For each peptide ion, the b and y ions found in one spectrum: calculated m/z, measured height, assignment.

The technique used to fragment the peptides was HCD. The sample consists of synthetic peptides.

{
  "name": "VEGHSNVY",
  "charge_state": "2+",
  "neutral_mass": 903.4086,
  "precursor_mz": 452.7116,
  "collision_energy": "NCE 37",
  "mzs": [182.081,212.103,229.118,281.150,312.640,423.199,510.231,624.274,723.342],
  "intensities": [100,6,10,7,6,23,13,39,12],
  "ann": ["y1","b4^2","b2","y2","b6^2","b4","b5","b6","b7"]
}

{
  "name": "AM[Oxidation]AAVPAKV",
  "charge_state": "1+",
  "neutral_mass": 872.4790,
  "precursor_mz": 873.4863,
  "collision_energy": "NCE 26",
  "mzs": [219.080,246.181,290.117,361.154,414.271,460.222,513.340,584.377,628.312,655.414],
  "intensities": [3,6,3,20,100,23,7,3,4,4],
  "ann": ["b2","y2","b3","b4","y4","b5","y5","y6","b7","y7"]
}

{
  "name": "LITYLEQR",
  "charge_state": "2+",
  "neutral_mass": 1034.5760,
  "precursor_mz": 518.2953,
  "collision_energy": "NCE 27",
  "mzs": [175.119,227.175,303.178,328.223,405.211,432.220,545.304,708.367,809.415,922.499],
  "intensities": [7,32,4,7,10,9,19,20,100,5],
  "ann": ["y1","b2","y2","b3","y6^2","y3","y4","y5","y6","y7"]
}

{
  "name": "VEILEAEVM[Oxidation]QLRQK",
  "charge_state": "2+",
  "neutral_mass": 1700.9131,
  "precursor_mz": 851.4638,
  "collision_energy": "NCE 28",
  "mzs": [147.113,229.118,275.171,342.202,431.272,455.286,544.357,680.866,737.408,784.409,801.930,883.477,918.519,1047.562,1118.599,1247.641,1360.725],
  "intensities": [31,100,18,94,42,19,16,38,94,24,20,15,40,51,71,81,51],
  "ann": ["y1","b2","y2","b3","y3","b4","y4","y11^2","y12^2","b7","y13^2","b8","y7","y8","y9","y10","y11"]
}

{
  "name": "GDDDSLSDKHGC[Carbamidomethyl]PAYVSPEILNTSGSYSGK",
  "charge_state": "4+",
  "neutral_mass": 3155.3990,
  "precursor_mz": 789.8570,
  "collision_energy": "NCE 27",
  "mzs": [147.113,173.056,204.134,288.083,291.166,393.685,403.110,450.707,454.230,490.142,507.249,541.262,563.791,598.283,602.253,603.226,634.604,644.249,676.838,677.618,685.315,715.313,728.294,784.714,786.363,809.826,824.704,859.360,900.406,902.876,995.457,1013.490,1015.480,1015.923,1072.465,1126.574,1129.008,1186.029,1287.491],
  "intensities": [4,3,6,3,12,2,2,2,6,4,2,5,2,24,2,4,2,6,14,5,44,4,8,4,41,17,9,34,59,57,8,24,5,100,49,6,9,3,3],
  "ann": ["y1","b2","y2","b3","y3","y8^2","b4","y9^2","y4","b5","y10^2","y5","y11^2","y6","b17^3","b6","b18^3","b12^2","y13^2","b19^3","y7","b20^3","b14^2","y22^3","y8","b15^2","b23^3","b16^2","y9","b17^2","y28^3","y10","y19^2","b19^2","b20^2","y11","b21^2","b22^2","b12"]
}

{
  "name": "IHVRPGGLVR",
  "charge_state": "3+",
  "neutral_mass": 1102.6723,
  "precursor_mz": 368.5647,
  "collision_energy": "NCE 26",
  "mzs": [175.119,251.150,253.664,274.187,299.687,350.219,359.211,377.738,387.271,415.753,427.272,444.293,495.801,598.367,717.415,830.500],
  "intensities": [8,13,1,2,3,1,2,9,1,1,100,2,69,14,3,1],
  "ann": ["y1","b2","b4^2","y2","y6^2","b3","b7^2","y7^2","y3","b8^2","y8^2","y4","y9^2","y6","b7","b8"]
}

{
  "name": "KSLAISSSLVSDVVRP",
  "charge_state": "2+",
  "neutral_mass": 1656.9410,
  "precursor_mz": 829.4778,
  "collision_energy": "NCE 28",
  "mzs": [116.071,272.172,400.255,470.309,513.340,600.372,672.367,771.436,771.946,884.520,971.552,1058.584,1145.616,1188.647,1258.700,1329.737],
  "intensities": [40,13,22,39,61,18,22,34,42,17,22,35,100,17,51,21],
  "ann": ["y1","y2","b4","y4","b5","b6","y6","y7","b15^2","y8","y9","y10","y11","b12","y12","y13"]
}

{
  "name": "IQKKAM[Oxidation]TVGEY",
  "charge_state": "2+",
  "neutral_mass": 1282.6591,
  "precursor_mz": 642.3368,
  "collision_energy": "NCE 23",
  "mzs": [182.081,242.150,368.145,370.245,458.768,467.214,487.279,498.340,521.766,551.800,568.261,585.795,715.297,716.412,786.334,914.429,916.528,973.550,1042.524,1102.593],
  "intensities": [12,31,14,4,31,5,5,5,6,100,5,17,5,6,4,10,20,6,26,4],
  "ann": ["y1","b2","y3","b3","b8^2","y4","b9^2","b4","y9^2","b10^2","y5","y10^2","y6","b6","y7","y8","b8","b9","y9","b10"]
}

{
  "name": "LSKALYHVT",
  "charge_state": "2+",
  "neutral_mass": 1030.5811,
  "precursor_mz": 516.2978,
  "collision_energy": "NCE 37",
  "mzs": [110.071,120.066,201.123,219.134,329.218,356.193,400.255,407.235,416.240,456.769,459.756,513.340,519.256,632.340,676.403,703.377,813.462,831.472,918.504],
  "intensities": [100,12,82,24,7,52,18,37,12,3,19,4,21,16,34,48,32,12,18],
  "ann": ["imm H","y1","b2","y2","b3","y3","b4","b7^2","y7^2","b8^2","y8^2","b5","y4","y5","b6","y6","b7","y7","y8"]
}

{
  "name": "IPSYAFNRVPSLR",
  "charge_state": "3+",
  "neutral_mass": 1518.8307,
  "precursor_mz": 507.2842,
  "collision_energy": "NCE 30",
  "mzs": [175.119,211.144,236.648,288.203,298.176,364.232,375.235,421.254,461.239,472.288,475.248,494.788,524.782,530.307,571.356,611.838,616.825,655.354,703.881,1232.642],
  "intensities": [3,4,1,1,1,1,1,1,1,5,1,6,1,16,1,33,1,100,95,1],
  "ann": ["y1","b2","y4^2","y2","b3","y6^2","y3","y7^2","b4","y4","b8^2","y8^2","b9^2","y9^2","y5","y10^2","b11^2","y11^2","y12^2","b11"]
}